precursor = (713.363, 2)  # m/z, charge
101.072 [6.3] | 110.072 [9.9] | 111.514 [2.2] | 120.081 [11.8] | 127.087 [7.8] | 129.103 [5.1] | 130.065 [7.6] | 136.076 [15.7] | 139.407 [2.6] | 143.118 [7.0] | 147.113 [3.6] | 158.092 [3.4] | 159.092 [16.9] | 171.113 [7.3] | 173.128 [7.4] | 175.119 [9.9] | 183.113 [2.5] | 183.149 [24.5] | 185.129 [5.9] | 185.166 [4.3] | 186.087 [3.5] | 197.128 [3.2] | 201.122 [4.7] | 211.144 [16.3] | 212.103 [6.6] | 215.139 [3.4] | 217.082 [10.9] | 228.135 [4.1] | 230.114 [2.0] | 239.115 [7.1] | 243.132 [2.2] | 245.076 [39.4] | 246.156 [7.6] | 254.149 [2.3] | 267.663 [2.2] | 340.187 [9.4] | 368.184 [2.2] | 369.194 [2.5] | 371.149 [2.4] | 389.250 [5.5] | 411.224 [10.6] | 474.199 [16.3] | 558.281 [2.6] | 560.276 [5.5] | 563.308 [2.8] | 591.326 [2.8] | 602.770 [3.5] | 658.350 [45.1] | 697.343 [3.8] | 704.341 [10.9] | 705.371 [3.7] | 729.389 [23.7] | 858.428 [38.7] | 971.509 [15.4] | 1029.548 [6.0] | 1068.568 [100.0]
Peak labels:
| m/z | ion |
|---|---|
| 175.119 | y1 |
| 389.250 | y3 |
| 658.350 | y6 |
| 729.389 | y7 |
| 858.428 | y8 |
| 971.509 | y9 |
| 1068.568 | y10 |
| 591.326 | y11 2+ |
| 245.076 | b2 |
| 697.343 | b6 |
| 158.092 | y1-NH3 |
| 217.082 | a2 |
| 183.149 | internal IP-CO |
| 197.128 | internal TL-H2O |
| 211.144 | internal IP |
| 215.139 | internal TL |
| 243.132 | internal EI |
| 340.187 | internal EIP |
| 411.224 | internal PLEA |
Ranked matches: {"DEIPLEAPGDTLR": "99%"}
Calculated monoisotopic mass: 1424.7147 Da | Cleavages seen: 8 of 12 | Residues whose order the peaks leave open: D1-E2, P8-D10, T11-L12

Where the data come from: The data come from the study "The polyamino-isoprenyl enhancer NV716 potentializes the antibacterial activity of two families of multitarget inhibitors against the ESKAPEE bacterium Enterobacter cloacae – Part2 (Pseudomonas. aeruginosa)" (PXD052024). In terms of species, the sample is from Pseudomonas aeruginosa BWHPSA046. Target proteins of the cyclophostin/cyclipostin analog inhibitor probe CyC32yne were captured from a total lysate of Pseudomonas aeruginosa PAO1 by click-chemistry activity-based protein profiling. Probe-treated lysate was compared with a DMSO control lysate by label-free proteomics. Conditions of this sample: strain: PAO1; material: total cell lysate; extract: streptavidin enrichment of desthiobiotin-clicked proteins. Cleaved with trypsin. Spectra from Q Exactive Plus. Processing: isotope clusters collapsed and converted to charge 1; other peaks left as measured.